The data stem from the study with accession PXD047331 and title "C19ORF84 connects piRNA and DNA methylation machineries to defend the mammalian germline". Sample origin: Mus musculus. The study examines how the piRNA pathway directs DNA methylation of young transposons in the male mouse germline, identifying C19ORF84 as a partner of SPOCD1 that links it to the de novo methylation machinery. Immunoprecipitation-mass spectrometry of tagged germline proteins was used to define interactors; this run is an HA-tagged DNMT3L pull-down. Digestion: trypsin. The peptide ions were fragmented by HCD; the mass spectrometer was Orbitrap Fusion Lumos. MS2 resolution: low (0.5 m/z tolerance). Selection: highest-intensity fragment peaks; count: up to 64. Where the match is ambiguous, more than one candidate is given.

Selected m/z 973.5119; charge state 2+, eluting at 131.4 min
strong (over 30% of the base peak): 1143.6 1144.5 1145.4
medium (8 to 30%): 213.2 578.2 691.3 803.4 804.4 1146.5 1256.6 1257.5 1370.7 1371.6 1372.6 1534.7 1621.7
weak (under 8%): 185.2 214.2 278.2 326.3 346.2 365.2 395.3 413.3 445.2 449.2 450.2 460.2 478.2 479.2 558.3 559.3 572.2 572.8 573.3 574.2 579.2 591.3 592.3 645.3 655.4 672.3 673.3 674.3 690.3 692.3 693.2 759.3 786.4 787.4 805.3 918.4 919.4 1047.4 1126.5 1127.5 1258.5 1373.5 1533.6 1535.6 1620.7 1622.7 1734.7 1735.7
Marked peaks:
- y3 +NC[Carbamidomethyl]R, 449.2
- y4 +E, 578.2
- y5 +L, 691.3
- y6 +I, 804.4
- y7 +N, 918.4
- y9 +PQ, 1143.6
- y9++, 572.2
- y10 +L, 1256.6
- y11 +N, 1370.7
- y12 +Y, 1533.6
- y13 +S, 1620.7
- b2 +LV, 213.2
- b3 +L, 326.3
- b4 +S, 413.3
- b6 +YN, 690.3
- b7 +L, 803.4
- y9-NH3, 1126.5
- b4-H2O, 395.3
- b5-H2O, 558.3
- b5-NH3, 559.3
- b6-H2O, 672.3
- a2, 185.2
- y4 iso1, 579.2
- y5 iso1, 692.3
- y6 iso1, 805.3
Peptide: LVLSYNLPQNILENC[Carbamidomethyl]R
Confidence: secure, 99%
Modified residues: carbamidomethylation on C15 | Calculated mass: 1945.0091 Da | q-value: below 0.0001 | Stretches of unproven order: L1-V2, P8-Q9, N14-R16